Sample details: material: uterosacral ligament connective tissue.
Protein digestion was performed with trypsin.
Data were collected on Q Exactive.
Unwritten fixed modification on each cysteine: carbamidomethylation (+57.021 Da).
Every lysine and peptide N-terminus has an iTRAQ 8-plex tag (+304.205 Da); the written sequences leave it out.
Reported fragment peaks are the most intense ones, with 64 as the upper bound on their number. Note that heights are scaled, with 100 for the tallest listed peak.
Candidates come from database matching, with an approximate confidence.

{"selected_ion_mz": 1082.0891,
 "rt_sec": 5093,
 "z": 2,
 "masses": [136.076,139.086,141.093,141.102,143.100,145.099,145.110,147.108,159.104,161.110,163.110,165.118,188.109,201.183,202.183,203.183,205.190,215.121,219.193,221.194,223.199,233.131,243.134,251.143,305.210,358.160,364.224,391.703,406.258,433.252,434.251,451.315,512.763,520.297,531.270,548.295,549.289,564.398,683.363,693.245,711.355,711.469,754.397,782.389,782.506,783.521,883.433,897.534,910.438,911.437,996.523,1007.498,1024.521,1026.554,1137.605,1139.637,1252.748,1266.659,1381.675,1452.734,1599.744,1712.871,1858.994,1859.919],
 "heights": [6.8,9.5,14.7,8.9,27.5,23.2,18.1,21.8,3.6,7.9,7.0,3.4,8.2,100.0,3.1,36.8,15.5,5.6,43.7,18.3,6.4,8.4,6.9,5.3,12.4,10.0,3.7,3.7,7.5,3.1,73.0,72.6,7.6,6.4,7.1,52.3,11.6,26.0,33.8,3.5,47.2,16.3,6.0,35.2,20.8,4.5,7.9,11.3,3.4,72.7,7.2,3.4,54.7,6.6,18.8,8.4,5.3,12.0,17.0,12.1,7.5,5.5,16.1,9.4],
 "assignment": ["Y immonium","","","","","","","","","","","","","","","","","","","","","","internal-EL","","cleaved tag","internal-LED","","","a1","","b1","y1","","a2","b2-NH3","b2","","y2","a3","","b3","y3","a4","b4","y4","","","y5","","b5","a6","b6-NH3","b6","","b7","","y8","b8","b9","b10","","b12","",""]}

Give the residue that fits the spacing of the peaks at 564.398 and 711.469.
The spacing comes out at 147.071. That corresponds to phenylalanine (F), residue mass 147.068.

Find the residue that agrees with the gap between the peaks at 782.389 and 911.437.
A difference of 129.048 is observed; it matches glutamate (E), residue mass 129.043.

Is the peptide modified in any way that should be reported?
Modifications to report: none.

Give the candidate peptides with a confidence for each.
ENYAELLEDAFLK (prob. 0.99)

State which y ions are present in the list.
y1, y2, y3, y4, y5 and y8.

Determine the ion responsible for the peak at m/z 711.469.
m/z 711.469 is identified as y3, representing the last 3 residues (FLK), charge 1+.

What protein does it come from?
Collagen alpha-1(VI) chain (COL6A1, P12109), residues 791 to 803.

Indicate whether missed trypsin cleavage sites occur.
Missed sites: 0.